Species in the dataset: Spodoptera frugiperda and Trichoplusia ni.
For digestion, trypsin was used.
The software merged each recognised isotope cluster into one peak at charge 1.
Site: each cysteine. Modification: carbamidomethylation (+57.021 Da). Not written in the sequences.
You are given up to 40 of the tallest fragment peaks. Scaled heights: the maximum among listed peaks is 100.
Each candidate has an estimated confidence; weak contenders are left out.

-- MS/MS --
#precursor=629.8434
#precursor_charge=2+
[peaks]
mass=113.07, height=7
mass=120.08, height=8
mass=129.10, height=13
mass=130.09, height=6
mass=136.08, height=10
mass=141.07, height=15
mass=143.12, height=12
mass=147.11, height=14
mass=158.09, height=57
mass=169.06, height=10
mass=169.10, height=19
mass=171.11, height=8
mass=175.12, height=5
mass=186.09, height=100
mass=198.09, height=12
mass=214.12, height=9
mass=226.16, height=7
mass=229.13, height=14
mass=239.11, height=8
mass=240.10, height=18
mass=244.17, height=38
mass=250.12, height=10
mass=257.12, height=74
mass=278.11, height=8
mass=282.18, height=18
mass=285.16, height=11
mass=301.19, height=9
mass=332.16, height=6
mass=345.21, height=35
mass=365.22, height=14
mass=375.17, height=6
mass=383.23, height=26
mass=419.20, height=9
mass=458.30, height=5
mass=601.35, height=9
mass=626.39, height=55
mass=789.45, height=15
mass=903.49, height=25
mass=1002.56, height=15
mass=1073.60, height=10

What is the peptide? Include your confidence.
- NAAVNYPAITPK (confidence 0.99)

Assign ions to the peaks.
129.10,y1-H2O
130.09,y1-NH3
136.08,imm Y
143.12,int(AV-CO)
147.11,y1
158.09,a2
169.06,b2-NH3
169.10,int(PA)
171.11,int(AV)
186.09,b2
214.12,int(VN)
226.16,y2-H2O
229.13,a3
239.11,b3-H2O
240.10,b3-NH3
244.17,y2
250.12,int(NY-CO)
257.12,b3
278.11,int(NY)
282.18,int(PAI)
285.16,int(AVN)
332.16,int(YPA)
345.21,y3
375.17,int(NYP)
383.23,int(PAIT)
458.30,y4
626.39,y6
789.45,y7
903.49,y8
1002.56,y9
1073.60,y10

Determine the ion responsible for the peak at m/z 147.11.
For m/z 147.11, the assignment is y1: the last residue (K), charge 1+.